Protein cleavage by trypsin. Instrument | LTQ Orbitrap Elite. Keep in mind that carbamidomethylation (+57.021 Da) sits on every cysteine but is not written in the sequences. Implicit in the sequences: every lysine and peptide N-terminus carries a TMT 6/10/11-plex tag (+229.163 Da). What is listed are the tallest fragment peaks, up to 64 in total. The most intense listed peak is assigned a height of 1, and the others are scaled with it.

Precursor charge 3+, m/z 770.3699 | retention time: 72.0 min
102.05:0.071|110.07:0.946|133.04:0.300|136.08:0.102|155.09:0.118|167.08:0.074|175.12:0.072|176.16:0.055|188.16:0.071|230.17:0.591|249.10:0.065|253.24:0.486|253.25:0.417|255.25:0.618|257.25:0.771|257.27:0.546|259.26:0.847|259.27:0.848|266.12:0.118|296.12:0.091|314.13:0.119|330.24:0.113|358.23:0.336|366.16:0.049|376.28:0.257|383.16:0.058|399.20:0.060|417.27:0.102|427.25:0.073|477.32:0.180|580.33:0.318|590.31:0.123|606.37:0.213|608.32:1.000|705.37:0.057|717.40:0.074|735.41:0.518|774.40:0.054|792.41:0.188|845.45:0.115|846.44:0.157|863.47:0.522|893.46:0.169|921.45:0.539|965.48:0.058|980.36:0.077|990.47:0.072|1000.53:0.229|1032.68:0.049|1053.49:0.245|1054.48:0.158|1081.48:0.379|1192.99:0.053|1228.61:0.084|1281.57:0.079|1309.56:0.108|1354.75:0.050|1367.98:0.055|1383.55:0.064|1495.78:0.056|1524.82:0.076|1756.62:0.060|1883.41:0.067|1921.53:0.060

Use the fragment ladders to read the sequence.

The precursor ion (m/z 770.3699, charge 3+) has a neutral mass of 2308.088 Da.

From a start of water plus a proton (19.018), the y ions read from the C-terminal end:
y1 376.28: +357.26 = K(+229.16)
y2 477.32: +101.04 = T
y3 606.37: +129.05 = E
y4 735.41: +129.04 = E
y5 863.47: +128.06 = Q
y6 1000.53: +137.06 = H
From: last y ion; to: whole peptide (MH+); difference: 1308.57 = a stretch that the mass alone does not identify

b series read N-terminus first; origin at a proton (1.007):
b1 358.23: +357.22 = Q with the terminal +229.16
b3 608.32: +250.09 = a mass that would fit S + Y
b4 705.37: +97.05 = P
b5 792.41: +87.04 = S
b6 921.45: +129.04 = E
b7 1081.48: +160.03 = C(+57.02)

b 1081.48 plus y 1000.53 differs from the neutral mass plus two protons by 228.09 = a mass that would fit D + L/I, or E + V, or M + P, or N + N

So far the sequence reads Q[gap 250.09]PSEC[gap 228.09]HQEETK, with masses in place of the unread parts.

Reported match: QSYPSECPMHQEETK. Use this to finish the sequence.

250.09: SY, 250.095 by calculation
228.09: PM, 228.093 by calculation
The peptide's calculated mass is 2308.087 Da.

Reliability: 0.99
Peak assignments: 102.05 -> immonium E, 110.07 -> immonium H, 133.04 -> immonium C(cam), 136.08 -> immonium Y, 230.17 -> cleaved tag, 266.12 -> internal HQ, 296.12 -> internal PSE-H2O, 314.13 -> internal PSE, 330.24 -> a1, 358.23 -> b1, 366.16 -> internal PMH, 376.28 -> y1, 417.27 -> a2, 427.25 -> b2-H2O, 477.32 -> y2, 580.33 -> a3, 590.31 -> b3-H2O, 606.37 -> y3, 608.32 -> b3, 705.37 -> b4, 717.40 -> y4-H2O, 735.41 -> y4, 774.40 -> b5-H2O, 792.41 -> b5, 845.45 -> y5-H2O, 846.44 -> y5-NH3, 863.47 -> y5, 893.46 -> a6, 921.45 -> b6, 1000.53 -> y6, 1053.49 -> a7, 1081.48 -> b7